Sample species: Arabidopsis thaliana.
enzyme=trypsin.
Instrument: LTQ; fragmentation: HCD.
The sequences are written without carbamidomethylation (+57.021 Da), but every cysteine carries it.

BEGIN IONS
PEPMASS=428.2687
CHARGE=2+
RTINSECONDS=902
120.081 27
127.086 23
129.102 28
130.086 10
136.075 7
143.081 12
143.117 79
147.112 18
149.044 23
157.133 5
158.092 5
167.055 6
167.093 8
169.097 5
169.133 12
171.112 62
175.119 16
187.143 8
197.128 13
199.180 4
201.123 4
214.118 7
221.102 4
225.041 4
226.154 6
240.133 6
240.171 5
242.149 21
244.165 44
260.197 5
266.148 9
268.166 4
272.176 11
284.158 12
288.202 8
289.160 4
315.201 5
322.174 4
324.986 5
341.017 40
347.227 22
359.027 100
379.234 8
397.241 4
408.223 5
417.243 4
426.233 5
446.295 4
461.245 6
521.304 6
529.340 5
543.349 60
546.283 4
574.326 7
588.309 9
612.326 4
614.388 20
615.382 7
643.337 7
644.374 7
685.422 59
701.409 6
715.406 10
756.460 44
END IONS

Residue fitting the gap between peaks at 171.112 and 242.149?
Gap: 71.037 | Match: alanine (A) | Residue mass: 71.037

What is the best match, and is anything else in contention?
- VAAAPVSIK	near certain

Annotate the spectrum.
| m/z | ion |
|---|---|
| 147.112 | y1 |
| 260.197 | y2 |
| 347.227 | y3 |
| 446.295 | y4 |
| 543.349 | y5 |
| 272.176 | y5++ |
| 614.388 | y6 |
| 685.422 | y7 |
| 756.460 | y8 |
| 171.112 | b2 |
| 242.149 | b3 |
| 129.102 | y1-H2O |
| 130.086 | y1-NH3 |
| 143.117 | a2 |
| 143.081 | int(AA) |
| 169.097 | int(AP) |
| 169.133 | int(PV-CO) |
| 197.128 | int(PV) |
| 201.123 | int(SI) |
| 214.118 | int(AAA) |
| 240.133 | int(AAP) |
| 266.148 | int(PVS-H2O) |
| 268.166 | int(APV) |
| 284.158 | int(PVS) |
| 397.241 | int(PVSI) |

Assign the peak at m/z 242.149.
The annotation at m/z 242.149 is b3, which stands for the first 3 residues (VAA), charge 1+.